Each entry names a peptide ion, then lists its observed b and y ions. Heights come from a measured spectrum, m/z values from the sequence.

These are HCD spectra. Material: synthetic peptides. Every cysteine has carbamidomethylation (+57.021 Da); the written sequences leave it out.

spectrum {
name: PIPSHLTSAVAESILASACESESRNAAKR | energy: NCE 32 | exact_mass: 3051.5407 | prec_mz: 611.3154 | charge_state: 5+
Ion m/z,Int.,Ion
768.863,1.00,y14^2
733.344,0.82,y13^2
825.405,0.54,y15^2
654.310,0.28,y11^2
689.828,0.26,y12^2
211.144,0.21,b2
645.838,0.18,b13^2
602.322,0.17,b12^2
175.119,0.16,y1
537.801,0.13,b11^2
502.282,0.13,b10^2
1003.557,0.10,b10
452.748,0.09,b9^2
509.773,0.09,y9^2
574.294,0.07,y10^2
904.489,0.07,b9
925.463,0.05,y17^2
401.736,0.04,y7^2
746.420,0.04,b7
532.288,0.03,b5
1074.594,0.03,b11
881.947,0.03,y16^2
436.542,0.03,y11^3
512.911,0.02,y14^3
1290.669,0.02,b13
833.452,0.02,b8
550.606,0.02,y15^3
1025.503,0.02,y19^2
802.464,0.01,y7
1204.595,0.01,y23^2
466.257,0.01,y8^2
417.229,0.01,b8^2
445.288,0.01,y4
383.199,0.01,y10^3
280.169,0.01,y5^2
}

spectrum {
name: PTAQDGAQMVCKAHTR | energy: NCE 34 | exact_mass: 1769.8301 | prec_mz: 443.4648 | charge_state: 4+
Ion m/z,Int.,Ion
386.698,1.00,y6^2
772.388,0.91,y6
484.263,0.86,y4
501.752,0.78,y8^2
436.232,0.77,y7^2
612.358,0.64,y5
398.203,0.53,b4
413.226,0.53,y3
570.252,0.50,b6
513.230,0.38,b5
871.457,0.33,y7
199.108,0.24,b2
276.167,0.23,y2
175.119,0.22,y1
601.300,0.17,y10^2
306.682,0.16,y5^2
629.811,0.16,y11^2
565.781,0.15,y9^2
270.145,0.14,b3
641.289,0.14,b7
687.324,0.13,y12^2
1002.497,0.09,y8
291.157,0.07,y7^3
769.348,0.06,b8
242.635,0.04,y4^2
}

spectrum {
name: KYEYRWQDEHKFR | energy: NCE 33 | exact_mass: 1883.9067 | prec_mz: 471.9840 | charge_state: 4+
Ion m/z,Int.,Ion
586.278,1.00,y12^3
294.174,0.94,y4^2
450.282,0.74,y3
322.187,0.66,y2
175.119,0.44,y1
358.696,0.35,y5^2
488.909,0.29,y10^3
531.923,0.27,y11^3
732.860,0.25,y10^2
797.381,0.18,y11^2
587.341,0.11,y4
585.272,0.09,b8^2
718.323,0.07,b10^2
463.730,0.07,b6^2
225.645,0.06,y3^2
716.384,0.06,y5
831.411,0.05,y6
573.278,0.05,y8^2
416.209,0.04,y6^2
651.329,0.04,y9^2
421.208,0.03,b3
649.794,0.03,b9^2
292.166,0.02,b2
480.238,0.02,y7^2
434.555,0.01,y9^3
527.759,0.01,b7^2
584.271,0.01,b4
1145.549,0.01,y8
959.469,0.01,y7
521.916,0.01,b11^3
479.218,0.01,b10^3
370.690,0.01,b5^2
}

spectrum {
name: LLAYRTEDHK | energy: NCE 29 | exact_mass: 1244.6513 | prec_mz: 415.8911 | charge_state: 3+
Ion m/z,Int.,Ion
510.249,1.00,y8^2
566.791,0.61,y9^2
284.172,0.58,y2
147.113,0.33,y1
227.175,0.22,b2
474.730,0.09,y7^2
962.494,0.02,b8
}

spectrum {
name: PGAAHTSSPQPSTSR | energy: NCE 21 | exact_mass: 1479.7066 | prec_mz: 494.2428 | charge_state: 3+
Ion m/z,Int.,Ion
467.723,1.00,b10^2
547.283,0.96,y5
386.701,0.34,y7^2
274.145,0.34,y5^2
709.326,0.15,b8
934.438,0.11,b10
355.167,0.09,b8^2
226.119,0.07,b3
692.334,0.06,y14^2
772.395,0.05,y7
403.693,0.05,b9^2
268.135,0.04,b6^2
434.215,0.04,b5
311.651,0.04,b7^2
450.231,0.03,y4
430.217,0.03,y8^2
675.342,0.03,y6
859.427,0.03,y8
663.823,0.03,y13^2
217.611,0.02,b5^2
559.765,0.02,b12^2
622.294,0.01,b7
363.199,0.01,y3
155.081,0.01,b2
}

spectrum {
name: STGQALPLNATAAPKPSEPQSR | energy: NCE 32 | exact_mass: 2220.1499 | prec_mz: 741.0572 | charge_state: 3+
Ion m/z,Int.,Ion
832.442,1.00,y16^2
1025.537,0.31,y9
888.984,0.21,y17^2
800.390,0.16,y7
924.502,0.15,y18^2
189.087,0.11,b2
487.262,0.11,y4
1096.575,0.10,y10
727.373,0.08,y14^2
445.204,0.08,b5
1167.612,0.06,y11
1268.659,0.05,y12
513.272,0.05,y9^2
374.167,0.05,b4
1017.042,0.04,y20^2
783.915,0.04,y15^2
558.288,0.04,b6
670.352,0.02,y13^2
1339.696,0.02,y13
634.833,0.02,y12^2
1453.739,0.02,y14
548.791,0.01,y10^2
928.485,0.01,y8
988.532,0.01,y19^2
400.698,0.01,y7^2
175.119,0.01,y1
1663.876,0.01,y16
584.309,0.01,y11^2
616.305,0.01,y5
916.481,0.01,b19^2
703.337,0.01,y6
980.510,0.01,b20^2
246.108,0.01,b3
262.151,0.01,y2
1566.823,0.01,y15
464.746,0.01,y8^2
}

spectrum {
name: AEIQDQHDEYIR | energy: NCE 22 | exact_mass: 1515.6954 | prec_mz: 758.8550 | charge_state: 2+
Ion m/z,Int.,Ion
658.815,1.00,y10^2
1075.480,0.34,y8
602.273,0.29,y9^2
832.395,0.28,y6
960.453,0.22,y7
695.336,0.19,y5
1203.539,0.19,y9
175.119,0.17,y1
201.087,0.15,b2
937.401,0.14,b8
580.309,0.14,y4
451.266,0.14,y3
1066.444,0.12,b9
314.171,0.11,b3
1342.591,0.11,b11
723.336,0.10,y11^2
822.374,0.10,b7
557.257,0.10,b5
442.230,0.09,b4
1229.507,0.06,b10
685.315,0.05,b6
288.203,0.05,y2
1316.623,0.04,y10
}

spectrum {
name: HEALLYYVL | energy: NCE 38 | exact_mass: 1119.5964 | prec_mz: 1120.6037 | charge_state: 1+
Ion m/z,Int.,Ion
267.109,1.00,b2
338.146,0.84,b3
451.230,0.65,b4
564.314,0.20,b5
727.377,0.11,b6
}

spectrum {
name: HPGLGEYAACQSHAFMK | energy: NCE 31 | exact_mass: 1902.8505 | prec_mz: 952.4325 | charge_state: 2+
Ion m/z,Int.,Ion
235.119,1.00,b2
883.903,0.35,y16^2
1669.746,0.20,y15
496.259,0.15,y4
425.222,0.14,y3
1150.513,0.11,y10
740.325,0.10,b14^2
1079.476,0.10,y9
633.318,0.09,y5
1008.439,0.09,y8
1313.577,0.08,y11
720.350,0.07,y6
1499.641,0.07,y13
813.860,0.07,b15^2
278.153,0.06,y2
704.807,0.06,b13^2
879.380,0.06,b16^2
1271.547,0.06,b12
1612.725,0.04,y14
636.277,0.04,b12^2
147.113,0.04,y1
405.224,0.04,b4
1766.799,0.03,y16
848.408,0.03,y7
835.377,0.03,y15^2
1442.619,0.03,y12
292.140,0.02,b3
896.426,0.02,b9
591.289,0.02,b6
750.324,0.02,y13^2
825.389,0.02,b8
1479.643,0.02,b14
806.866,0.01,y14^2
754.352,0.01,b7
462.246,0.01,b5
1184.515,0.01,b11
1408.606,0.01,b13
1056.457,0.01,b10
657.292,0.01,y11^2
}

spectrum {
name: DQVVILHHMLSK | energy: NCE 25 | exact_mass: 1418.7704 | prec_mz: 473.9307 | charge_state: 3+
Ion m/z,Int.,Ion
588.850,1.00,y10^2
539.315,0.87,y9^2
244.093,0.53,b2
489.781,0.27,y8^2
433.239,0.18,y7^2
752.387,0.15,y6
865.471,0.12,y7
343.161,0.10,b3
615.328,0.08,y5
376.697,0.06,y6^2
147.113,0.06,y1
978.555,0.06,y8
234.145,0.05,y2
478.269,0.04,y4
442.230,0.04,b4
}

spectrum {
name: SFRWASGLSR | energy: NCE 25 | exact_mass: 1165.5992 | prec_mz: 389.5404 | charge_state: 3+
Ion m/z,Int.,Ion
519.289,1.00,y5
432.257,0.93,y4
466.757,0.71,y8^2
262.151,0.47,y2
540.291,0.38,y9^2
648.325,0.33,b5
375.235,0.31,y3
577.288,0.18,b4
391.209,0.15,b3
260.148,0.13,y5^2
792.379,0.13,b7
175.119,0.11,y1
590.326,0.10,y6
324.666,0.08,b5^2
289.148,0.06,b4^2
735.357,0.06,b6
188.121,0.05,y3^2
235.108,0.05,b2
368.182,0.05,b6^2
776.405,0.03,y7
396.693,0.02,b7^2
216.632,0.02,y4^2
196.108,0.01,b3^2
}

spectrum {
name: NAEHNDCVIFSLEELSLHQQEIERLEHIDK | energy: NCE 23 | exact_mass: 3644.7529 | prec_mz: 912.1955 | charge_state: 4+
Ion m/z,Int.,Ion
940.358,1.00,b8
937.990,0.86,y15^2
837.932,0.80,y13^2
1123.574,0.79,y18^2
1053.442,0.63,b9
1059.053,0.62,y17^2
894.474,0.57,y14^2
527.225,0.56,b9^2
1223.632,0.53,y20^2
1180.116,0.51,y19^2
1297.167,0.43,y21^2
829.859,0.37,b14^2
470.683,0.36,b8^2
994.532,0.34,y16^2
865.113,0.31,y21^3
644.275,0.31,b11^2
769.402,0.28,y12^2
816.091,0.25,y20^3
262.140,0.25,y2
600.759,0.25,b10^2
765.338,0.21,b13^2
147.113,0.20,y1
749.385,0.19,y18^3
452.189,0.18,b4
186.087,0.17,b2
512.283,0.16,y4
706.371,0.15,y17^3
902.808,0.15,y22^3
1065.531,0.15,y26^3
841.289,0.14,b7
315.130,0.12,b3
787.080,0.12,y19^3
375.224,0.11,y3
641.344,0.10,y10^2
576.822,0.08,y9^2
421.148,0.08,b7^2
}

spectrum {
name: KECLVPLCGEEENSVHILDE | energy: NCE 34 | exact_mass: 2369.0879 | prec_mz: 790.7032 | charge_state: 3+
Ion m/z,Int.,Ion
630.328,1.00,b5
263.087,0.35,y2
148.060,0.29,y1
626.314,0.24,y5
840.465,0.24,b7
531.260,0.17,b4
418.175,0.07,b3
364.194,0.07,b6^2
258.145,0.07,b2
941.427,0.06,b16^2
727.381,0.05,b6
1055.500,0.05,y9
315.668,0.05,b5^2
1000.495,0.05,b8
1057.517,0.05,b9
926.458,0.04,y8
1184.543,0.04,y10
870.891,0.04,y15^2
725.383,0.03,y6
658.305,0.03,b11^2
1186.559,0.03,b10
376.171,0.02,y3
489.255,0.02,y4
}